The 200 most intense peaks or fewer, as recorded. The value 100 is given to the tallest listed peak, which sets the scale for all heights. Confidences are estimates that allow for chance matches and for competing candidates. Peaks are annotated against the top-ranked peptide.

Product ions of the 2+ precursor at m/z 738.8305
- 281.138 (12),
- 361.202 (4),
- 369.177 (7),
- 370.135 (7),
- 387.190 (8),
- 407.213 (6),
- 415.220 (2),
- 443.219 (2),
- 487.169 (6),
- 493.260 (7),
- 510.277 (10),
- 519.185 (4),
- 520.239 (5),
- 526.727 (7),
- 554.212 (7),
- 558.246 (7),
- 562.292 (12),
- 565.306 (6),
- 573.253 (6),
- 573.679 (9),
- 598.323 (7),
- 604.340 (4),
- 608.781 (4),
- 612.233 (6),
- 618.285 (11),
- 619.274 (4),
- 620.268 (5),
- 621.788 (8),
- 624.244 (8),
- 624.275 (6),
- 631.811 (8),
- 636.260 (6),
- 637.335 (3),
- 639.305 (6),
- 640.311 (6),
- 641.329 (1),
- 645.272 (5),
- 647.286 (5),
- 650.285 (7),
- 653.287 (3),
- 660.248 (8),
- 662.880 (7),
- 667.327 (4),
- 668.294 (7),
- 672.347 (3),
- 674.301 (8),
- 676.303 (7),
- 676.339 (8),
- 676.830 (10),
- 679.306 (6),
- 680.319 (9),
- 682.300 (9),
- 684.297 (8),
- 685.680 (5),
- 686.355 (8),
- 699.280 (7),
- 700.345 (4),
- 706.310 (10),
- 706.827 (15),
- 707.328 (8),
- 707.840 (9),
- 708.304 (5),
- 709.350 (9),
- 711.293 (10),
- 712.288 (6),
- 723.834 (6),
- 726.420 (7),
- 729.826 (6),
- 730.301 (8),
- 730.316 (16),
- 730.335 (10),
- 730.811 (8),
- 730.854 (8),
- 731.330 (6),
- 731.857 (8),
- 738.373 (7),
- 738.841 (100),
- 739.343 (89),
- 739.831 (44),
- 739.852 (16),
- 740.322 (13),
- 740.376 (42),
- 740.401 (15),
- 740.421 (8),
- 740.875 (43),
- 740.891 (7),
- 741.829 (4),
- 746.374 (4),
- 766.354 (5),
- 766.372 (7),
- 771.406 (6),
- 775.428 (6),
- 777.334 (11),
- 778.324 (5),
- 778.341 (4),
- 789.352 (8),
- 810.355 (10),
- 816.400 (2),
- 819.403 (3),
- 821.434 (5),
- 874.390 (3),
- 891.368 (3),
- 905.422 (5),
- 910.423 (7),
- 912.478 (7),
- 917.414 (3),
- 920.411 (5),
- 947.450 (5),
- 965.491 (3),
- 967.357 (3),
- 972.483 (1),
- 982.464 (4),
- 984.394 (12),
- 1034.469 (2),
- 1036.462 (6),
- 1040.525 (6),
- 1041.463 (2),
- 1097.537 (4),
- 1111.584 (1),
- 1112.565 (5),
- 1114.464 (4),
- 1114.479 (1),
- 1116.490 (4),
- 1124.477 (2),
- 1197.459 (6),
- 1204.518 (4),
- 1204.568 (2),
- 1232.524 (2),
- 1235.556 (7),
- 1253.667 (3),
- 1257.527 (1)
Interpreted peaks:
493.260,b5
645.272,y12-NH3(2+)
650.285,b6-NH3
682.300,y13(2+)
706.827,precursor-CH4SO(2+)
707.328,precursor-CH4SO(2+) iso1
711.293,y7
729.826,precursor-H2O(2+)
730.316,precursor-NH3(2+)
730.811,precursor-NH3(2+) iso1
738.373,a7
766.372,b7
810.355,y8
910.423,b9
920.411,y9-CH4SO
984.394,y9
1114.464,b11
Top candidate: IGQGHC[Propionamide]VSGM[Oxidation]GMGR
Match confidence: 0.50
Alternatives: IGQGHC[Propionamide]VSGMGM[Oxidation]GR 0.40
The doubt is over which residue is modified.
Source protein: Fibrillin-1 (FBN1, P35555)
Residues: 2681-2694
Taxon: Homo sapiens
Measured neutral mass: 1475.646 Da

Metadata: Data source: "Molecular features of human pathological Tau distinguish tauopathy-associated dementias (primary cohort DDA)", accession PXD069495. Sample: Homo sapiens. Conditions of this sample: material: cerebral cortex; clinical group: Alzheimer disease; extract: sarkosyl-insoluble fraction. The peptides come from proteins digested with trypsin. Recorded on timsTOF Pro.